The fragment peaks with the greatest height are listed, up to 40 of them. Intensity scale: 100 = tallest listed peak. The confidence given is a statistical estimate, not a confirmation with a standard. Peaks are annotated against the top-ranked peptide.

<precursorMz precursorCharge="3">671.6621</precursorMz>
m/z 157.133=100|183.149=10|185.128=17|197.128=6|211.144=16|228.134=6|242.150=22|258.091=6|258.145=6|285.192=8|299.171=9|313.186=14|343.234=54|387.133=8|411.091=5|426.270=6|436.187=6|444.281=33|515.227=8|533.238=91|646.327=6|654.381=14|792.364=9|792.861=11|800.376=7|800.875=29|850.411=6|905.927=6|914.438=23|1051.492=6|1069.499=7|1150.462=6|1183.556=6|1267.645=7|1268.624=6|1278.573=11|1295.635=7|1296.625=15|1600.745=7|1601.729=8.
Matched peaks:
  157.133 a2
  533.238 y4
  242.150 b3
  185.128 b2
  211.144 PL internal
  313.186 b4
  792.861 y13-NH3^2
  183.149 PL-CO internal
  299.171 IQG internal
  792.364 y13-H2O^2
  285.192 a4
  515.227 y4-H2O
  387.133 PC(+57.02)E internal
  1601.729 y13
  1150.462 y9
  905.927 y16-H2O^2
  228.134 GAV internal
  436.187 y3
  258.091 PC(+57.02) internal
  258.145 y2-H2O
  197.128 VP internal
  646.327 y5
Peptide: AIGAVPLIQGEYMIPC(+57.02)EK with an aluminium ion in place of three protons (+23.958 Da); the site is not settled, toss-up
Measured neutral mass: 2011.964 Da

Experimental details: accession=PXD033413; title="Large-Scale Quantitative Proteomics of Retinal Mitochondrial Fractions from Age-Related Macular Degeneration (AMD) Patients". Source organism: Homo sapiens. Protein digestion was performed with trypsin. The instrument in this experiment was Orbitrap Fusion Lumos.